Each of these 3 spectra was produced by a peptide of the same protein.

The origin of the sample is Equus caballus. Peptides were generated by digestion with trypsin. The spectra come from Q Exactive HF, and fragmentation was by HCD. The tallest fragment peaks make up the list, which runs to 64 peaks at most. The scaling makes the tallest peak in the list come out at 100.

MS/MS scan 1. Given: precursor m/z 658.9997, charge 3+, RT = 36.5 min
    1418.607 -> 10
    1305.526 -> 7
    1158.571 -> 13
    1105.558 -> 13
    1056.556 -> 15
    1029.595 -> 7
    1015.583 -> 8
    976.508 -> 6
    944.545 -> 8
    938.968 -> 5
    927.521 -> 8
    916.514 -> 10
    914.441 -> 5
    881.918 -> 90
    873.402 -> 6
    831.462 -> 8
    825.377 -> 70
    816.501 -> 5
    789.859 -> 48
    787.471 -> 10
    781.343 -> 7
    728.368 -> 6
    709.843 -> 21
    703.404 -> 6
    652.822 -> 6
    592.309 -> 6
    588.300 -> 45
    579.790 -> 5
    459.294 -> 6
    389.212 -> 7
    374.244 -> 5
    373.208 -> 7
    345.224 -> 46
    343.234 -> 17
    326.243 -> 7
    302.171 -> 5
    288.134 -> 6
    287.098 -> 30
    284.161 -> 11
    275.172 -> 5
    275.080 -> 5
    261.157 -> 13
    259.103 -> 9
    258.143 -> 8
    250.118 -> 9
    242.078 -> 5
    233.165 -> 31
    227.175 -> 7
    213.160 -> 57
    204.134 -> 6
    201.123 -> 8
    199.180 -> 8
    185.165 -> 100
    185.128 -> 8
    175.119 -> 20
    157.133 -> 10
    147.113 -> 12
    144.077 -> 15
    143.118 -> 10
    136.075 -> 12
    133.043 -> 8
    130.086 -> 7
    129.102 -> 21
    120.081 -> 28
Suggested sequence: VILAC[+57.0215]NEPFWERDGIR, probability 99%
Peaks accounted for:
    1418.607 -> 10 n/a
    1305.526 -> 7 n/a
    1158.571 -> 13 y(9)-NH3
    1105.558 -> 13 n/a
    1056.556 -> 15 n/a
    1029.595 -> 7 n/a
    1015.583 -> 8 n/a
    976.508 -> 6 n/a
    944.545 -> 8 n/a
    938.968 -> 5 n/a
    927.521 -> 8 n/a
    916.514 -> 10 n/a
    914.441 -> 5 y(7)-NH3
    881.918 -> 90 y(14) 2+
    873.402 -> 6 y(14)-NH3 2+
    831.462 -> 8 n/a
    825.377 -> 70 y(13) 2+
    816.501 -> 5 n/a
    789.859 -> 48 y(12) 2+
    787.471 -> 10 n/a
    781.343 -> 7 y(12)-NH3 2+
    728.368 -> 6 y(6)-NH3
    709.843 -> 21 y(11) 2+
    703.404 -> 6 n/a
    652.822 -> 6 y(10) 2+
    592.309 -> 6 n/a
    588.300 -> 45 y(9) 2+
    579.790 -> 5 y(9)-NH3 2+
    459.294 -> 6 n/a
    389.212 -> 7 n/a
    374.244 -> 5 n/a
    373.208 -> 7 n/a
    345.224 -> 46 y(3)
    343.234 -> 17 n/a
    326.243 -> 7 b(3)
    302.171 -> 5 n/a
    288.134 -> 6 n/a
    287.098 -> 30 n/a
    284.161 -> 11 n/a
    275.172 -> 5 n/a
    275.080 -> 5 int. C[+57.0215]N
    261.157 -> 13 n/a
    259.103 -> 9 n/a
    258.143 -> 8 n/a
    250.118 -> 9 n/a
    242.078 -> 5 n/a
    233.165 -> 31 n/a
    227.175 -> 7 int. IL
    213.160 -> 57 b(2)
    204.134 -> 6 n/a
    201.123 -> 8 n/a
    199.180 -> 8 int. IL-CO
    185.165 -> 100 a(2)
    185.128 -> 8 int. LA
    175.119 -> 20 y(1)
    157.133 -> 10 int. LA-CO
    147.113 -> 12 n/a
    144.077 -> 15 n/a
    143.118 -> 10 n/a
    136.075 -> 12 n/a
    133.043 -> 8 immonium C(cam)
    130.086 -> 7 n/a
    129.102 -> 21 n/a
    120.081 -> 28 immonium F
Probably mixed in: TSIAIDTIINQK (2+), giving y(1) 147.113, y(2) 275.172, b(3) 302.171, b(4) 373.208, y(3) 389.212, y(8) 944.545, y(9) 1015.583

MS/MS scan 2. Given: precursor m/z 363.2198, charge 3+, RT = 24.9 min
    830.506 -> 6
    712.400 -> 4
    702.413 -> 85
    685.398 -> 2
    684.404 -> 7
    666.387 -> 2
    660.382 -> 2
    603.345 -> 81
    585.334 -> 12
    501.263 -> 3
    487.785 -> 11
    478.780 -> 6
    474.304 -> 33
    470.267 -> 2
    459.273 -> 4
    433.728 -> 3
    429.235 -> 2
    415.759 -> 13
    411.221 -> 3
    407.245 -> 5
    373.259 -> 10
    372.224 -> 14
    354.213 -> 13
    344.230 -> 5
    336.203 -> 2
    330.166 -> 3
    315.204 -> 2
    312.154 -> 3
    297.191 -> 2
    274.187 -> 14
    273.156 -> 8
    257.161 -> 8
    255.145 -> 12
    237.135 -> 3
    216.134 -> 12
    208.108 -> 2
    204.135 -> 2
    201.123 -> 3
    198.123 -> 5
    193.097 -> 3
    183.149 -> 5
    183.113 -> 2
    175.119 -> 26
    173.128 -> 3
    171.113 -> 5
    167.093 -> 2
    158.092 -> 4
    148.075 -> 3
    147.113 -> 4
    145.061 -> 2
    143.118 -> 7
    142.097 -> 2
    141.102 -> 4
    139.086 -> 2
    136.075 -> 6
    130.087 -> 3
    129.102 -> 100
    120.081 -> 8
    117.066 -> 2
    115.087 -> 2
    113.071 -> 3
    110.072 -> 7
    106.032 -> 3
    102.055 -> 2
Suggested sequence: LGSKVETVVR, probability 99%
Peaks accounted for:
    830.506 -> 6 y(7)
    712.400 -> 4 n/a
    702.413 -> 85 y(6)
    685.398 -> 2 n/a
    684.404 -> 7 y(6)-H2O
    666.387 -> 2 n/a
    660.382 -> 2 n/a
    603.345 -> 81 y(5)
    585.334 -> 12 y(5)-H2O
    501.263 -> 3 n/a
    487.785 -> 11 y(9) 2+
    478.780 -> 6 y(9)-H2O 2+
    474.304 -> 33 y(4)
    470.267 -> 2 n/a
    459.273 -> 4 y(8) 2+
    433.728 -> 3 n/a
    429.235 -> 2 int. VETV
    415.759 -> 13 y(7) 2+
    411.221 -> 3 n/a
    407.245 -> 5 y(7)-NH3 2+
    373.259 -> 10 y(3)
    372.224 -> 14 int. GSKV
    354.213 -> 13 n/a
    344.230 -> 5 n/a
    336.203 -> 2 n/a
    330.166 -> 3 int. VET
    315.204 -> 2 int. SKV
    312.154 -> 3 int. VET-H2O
    297.191 -> 2 int. SKV-H2O
    274.187 -> 14 y(2)
    273.156 -> 8 int. GSK
    257.161 -> 8 y(2)-NH3
    255.145 -> 12 int. GSK-H2O
    237.135 -> 3 n/a
    216.134 -> 12 int. SK
    208.108 -> 2 n/a
    204.135 -> 2 n/a
    201.123 -> 3 int. TV
    198.123 -> 5 int. SK-H2O
    193.097 -> 3 n/a
    183.149 -> 5 n/a
    183.113 -> 2 int. TV-H2O
    175.119 -> 26 y(1)
    173.128 -> 3 int. TV-CO
    171.113 -> 5 b(2)
    167.093 -> 2 n/a
    158.092 -> 4 y(1)-NH3
    148.075 -> 3 n/a
    147.113 -> 4 n/a
    145.061 -> 2 int. GS
    143.118 -> 7 a(2)
    142.097 -> 2 n/a
    141.102 -> 4 n/a
    139.086 -> 2 n/a
    136.075 -> 6 n/a
    130.087 -> 3 n/a
    129.102 -> 100 n/a
    120.081 -> 8 n/a
    117.066 -> 2 int. GS-CO
    115.087 -> 2 n/a
    113.071 -> 3 n/a
    110.072 -> 7 n/a
    106.032 -> 3 n/a
    102.055 -> 2 immonium E

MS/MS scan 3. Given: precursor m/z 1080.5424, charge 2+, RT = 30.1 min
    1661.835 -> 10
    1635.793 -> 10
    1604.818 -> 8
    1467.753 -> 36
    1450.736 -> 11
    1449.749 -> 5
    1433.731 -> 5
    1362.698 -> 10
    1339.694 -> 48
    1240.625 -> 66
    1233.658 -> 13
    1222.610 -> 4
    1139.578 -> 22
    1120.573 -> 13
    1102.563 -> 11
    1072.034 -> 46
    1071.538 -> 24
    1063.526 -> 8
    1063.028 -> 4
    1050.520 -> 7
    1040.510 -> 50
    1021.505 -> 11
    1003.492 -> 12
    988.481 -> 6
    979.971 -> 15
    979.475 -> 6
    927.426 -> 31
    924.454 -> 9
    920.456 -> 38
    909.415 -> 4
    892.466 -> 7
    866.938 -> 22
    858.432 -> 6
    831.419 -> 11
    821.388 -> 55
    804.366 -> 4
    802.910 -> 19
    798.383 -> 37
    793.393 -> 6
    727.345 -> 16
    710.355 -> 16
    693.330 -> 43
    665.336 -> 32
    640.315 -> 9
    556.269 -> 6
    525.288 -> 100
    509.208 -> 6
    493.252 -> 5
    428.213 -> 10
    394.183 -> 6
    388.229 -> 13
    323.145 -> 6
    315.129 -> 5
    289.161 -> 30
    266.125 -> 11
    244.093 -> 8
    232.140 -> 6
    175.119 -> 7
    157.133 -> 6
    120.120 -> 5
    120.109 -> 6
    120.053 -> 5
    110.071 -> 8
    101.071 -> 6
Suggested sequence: ALQDAGHQVTVLEASDHVGGR, probability 99%
Peaks accounted for:
    1661.835 -> 10 y(16)
    1635.793 -> 10 b(16)
    1604.818 -> 8 y(15)
    1467.753 -> 36 y(14)
    1450.736 -> 11 y(14)-NH3
    1449.749 -> 5 y(14)-H2O
    1433.731 -> 5 b(14)
    1362.698 -> 10 b(13)
    1339.694 -> 48 y(13)
    1240.625 -> 66 y(12)
    1233.658 -> 13 b(12)
    1222.610 -> 4 y(12)-H2O
    1139.578 -> 22 y(11)
    1120.573 -> 13 b(11)
    1102.563 -> 11 b(11)-H2O
    1072.034 -> 46 prec-NH3 2+
    1071.538 -> 24 prec-H2O 2+
    1063.526 -> 8 n/a
    1063.028 -> 4 n/a
    1050.520 -> 7 n/a
    1040.510 -> 50 y(10)
    1021.505 -> 11 b(10)
    1003.492 -> 12 b(10)-H2O
    988.481 -> 6 y(19) 2+
    979.971 -> 15 y(19)-NH3 2+
    979.475 -> 6 y(19)-H2O 2+
    927.426 -> 31 y(9)
    924.454 -> 9 y(18) 2+
    920.456 -> 38 b(9)
    909.415 -> 4 y(9)-H2O
    892.466 -> 7 a(9)
    866.938 -> 22 y(17) 2+
    858.432 -> 6 y(17)-NH3 2+
    831.419 -> 11 y(16) 2+
    821.388 -> 55 b(8)
    804.366 -> 4 b(8)-NH3
    802.910 -> 19 y(15) 2+
    798.383 -> 37 y(8)
    793.393 -> 6 a(8)
    727.345 -> 16 y(7)
    710.355 -> 16 n/a
    693.330 -> 43 b(7)
    665.336 -> 32 a(7)
    640.315 -> 9 y(6)
    556.269 -> 6 b(6)
    525.288 -> 100 y(5)
    509.208 -> 6 n/a
    493.252 -> 5 n/a
    428.213 -> 10 b(4)
    394.183 -> 6 int. AGHQ
    388.229 -> 13 y(4)
    323.145 -> 6 int. GHQ
    315.129 -> 5 int. QDA
    289.161 -> 30 y(3)
    266.125 -> 11 int. HQ
    244.093 -> 8 int. QD
    232.140 -> 6 y(2)
    175.119 -> 7 y(1)
    157.133 -> 6 a(2)
    120.120 -> 5 n/a
    120.109 -> 6 n/a
    120.053 -> 5 n/a
    110.071 -> 8 immonium H
    101.071 -> 6 immonium Q

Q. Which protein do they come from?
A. Amine oxidase (LOC100147151, F7CWC8).

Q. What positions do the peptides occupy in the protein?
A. ALQDAGHQVTVLEASDHVGGR (75-95), LGSKVETVVR (282-291), VILACNEPFWERDGIR (354-369).

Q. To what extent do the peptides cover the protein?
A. Covered: 47 of 530 residues = 9%.